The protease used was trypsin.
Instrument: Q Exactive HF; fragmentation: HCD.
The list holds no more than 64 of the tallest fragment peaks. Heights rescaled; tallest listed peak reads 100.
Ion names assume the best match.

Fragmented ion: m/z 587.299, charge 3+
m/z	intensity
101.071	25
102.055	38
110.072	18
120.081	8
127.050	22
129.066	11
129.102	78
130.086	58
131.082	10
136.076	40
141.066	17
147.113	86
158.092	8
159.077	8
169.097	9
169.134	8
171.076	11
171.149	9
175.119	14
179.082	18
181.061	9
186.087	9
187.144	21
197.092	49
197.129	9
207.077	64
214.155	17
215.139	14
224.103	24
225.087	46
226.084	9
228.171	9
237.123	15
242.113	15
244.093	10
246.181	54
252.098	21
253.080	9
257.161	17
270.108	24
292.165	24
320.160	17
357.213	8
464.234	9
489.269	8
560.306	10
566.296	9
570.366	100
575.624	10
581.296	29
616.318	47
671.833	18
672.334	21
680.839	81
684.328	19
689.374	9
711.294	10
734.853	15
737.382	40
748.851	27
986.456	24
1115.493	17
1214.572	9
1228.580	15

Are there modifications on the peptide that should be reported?
Yes, carbamidomethylation on the N-terminus.

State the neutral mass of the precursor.
Evaluating 3 × (m/z − 1.00728) gives 1758.875 Da.

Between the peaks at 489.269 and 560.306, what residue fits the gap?
They sit 71.037 apart, and that matches alanine (A) (residue mass 71.037).

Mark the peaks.
y1 +K at 147.113, y2 +V at 246.181, y4 +NE at 489.269, y5 +A at 560.306, y11(2+) at 616.318, y12(2+) +E at 680.839, y13(2+) +L at 737.382, b1 +(cam)-Q at 186.087, y1-H2O at 129.102, y1-NH3 at 130.086, y2-H2O at 228.171, y3-H2O at 357.213, y12-H2O(2+) at 671.833, b2-NH3 at 270.108, b12-H2O(2+) at 684.328, b13-H2O(2+) at 748.851, a1 at 158.092, precursor-H2O(3+) at 581.296, imm. Q at 101.071, imm. E at 102.055, y12-H2O(2+) 13C at 672.334

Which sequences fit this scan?
(cam)-QTLESERGELANEVK
Probability correct: 85%

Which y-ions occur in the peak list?
y1, y2, y4, y5, y11, y12 and y13.

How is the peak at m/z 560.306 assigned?
At m/z 560.306 the ion is y5, which denotes the last 5 residues (ANEVK), charge 1+.

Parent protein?
Myosin-9 (PAL_GLEAN10015410, L5KG11), residues 1241 to 1255.

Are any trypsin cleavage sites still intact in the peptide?
1 found, after R7.